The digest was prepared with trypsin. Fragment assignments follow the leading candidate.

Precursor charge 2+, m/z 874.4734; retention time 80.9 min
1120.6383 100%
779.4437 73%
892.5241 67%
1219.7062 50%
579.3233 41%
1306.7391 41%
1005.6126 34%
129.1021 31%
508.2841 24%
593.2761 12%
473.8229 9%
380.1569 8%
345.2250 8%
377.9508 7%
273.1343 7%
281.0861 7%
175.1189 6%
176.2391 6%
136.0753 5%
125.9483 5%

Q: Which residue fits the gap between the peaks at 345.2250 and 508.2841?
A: The gap amounts to 163.0591; the matching residue is tyrosine (Y) at residue mass 163.0633.

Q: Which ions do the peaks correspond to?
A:
m/z 175.1189: y1+
m/z 345.2250: y3+
m/z 508.2841: y4+
m/z 579.3233: y5+
m/z 779.4437: y7+
m/z 892.5241: y8+
m/z 1005.6126: y9+
m/z 1120.6383: y10+
m/z 1219.7062: y11+
m/z 1306.7391: y12+
m/z 129.1021: a2+
m/z 136.0753: imm Y

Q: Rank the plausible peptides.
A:
1. GVGNNSVDILSIAYGLR (0.99)

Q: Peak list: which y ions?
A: y1, y3, y4, y5, y7, y8, y9, y10, y11 and y12.

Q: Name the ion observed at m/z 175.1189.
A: The m/z 175.1189 peak is y1+, meaning the last residue (R), charge 1+.

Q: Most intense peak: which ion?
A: m/z 1120.6383 is assigned as y10+, that is, the last 10 residues (DILSIAYGLR), charge 1+.

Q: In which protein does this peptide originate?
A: Demethylmenaquinone methyltransferase (ubiE, A0AAE7TRX0, Helicobacter pylori), residues 122 to 138; number of other genes with the same peptide: 1.